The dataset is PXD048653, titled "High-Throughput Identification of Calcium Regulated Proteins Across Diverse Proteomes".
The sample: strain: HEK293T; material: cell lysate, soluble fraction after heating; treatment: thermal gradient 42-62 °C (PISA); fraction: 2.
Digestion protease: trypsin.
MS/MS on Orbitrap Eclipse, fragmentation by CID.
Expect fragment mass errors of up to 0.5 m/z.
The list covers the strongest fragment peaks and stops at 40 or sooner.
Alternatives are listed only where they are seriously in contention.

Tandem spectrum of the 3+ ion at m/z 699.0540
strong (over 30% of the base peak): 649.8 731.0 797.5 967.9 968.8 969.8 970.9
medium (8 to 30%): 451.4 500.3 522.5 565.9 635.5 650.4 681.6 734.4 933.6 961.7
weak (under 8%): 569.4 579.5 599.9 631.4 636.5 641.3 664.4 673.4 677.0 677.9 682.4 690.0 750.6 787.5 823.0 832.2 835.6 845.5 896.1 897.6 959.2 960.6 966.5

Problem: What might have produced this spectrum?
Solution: [TMTpro]-TYLDMNRFDLAK[TMTpro]
Est. probability: 99%

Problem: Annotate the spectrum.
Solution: 451.4 (y1); 522.5 (y2); 635.5 (y3); 750.6 (y4); 897.6 (y5); 649.8 (y8^2+); 845.5 (y11^2+); 569.4 (b2); 797.5 (b4); 599.9 (b7^2+); 673.4 (b8^2+); 731.0 (b9^2+); 787.5 (b10^2+); 823.0 (b11^2+); 636.5 (y3 M+1)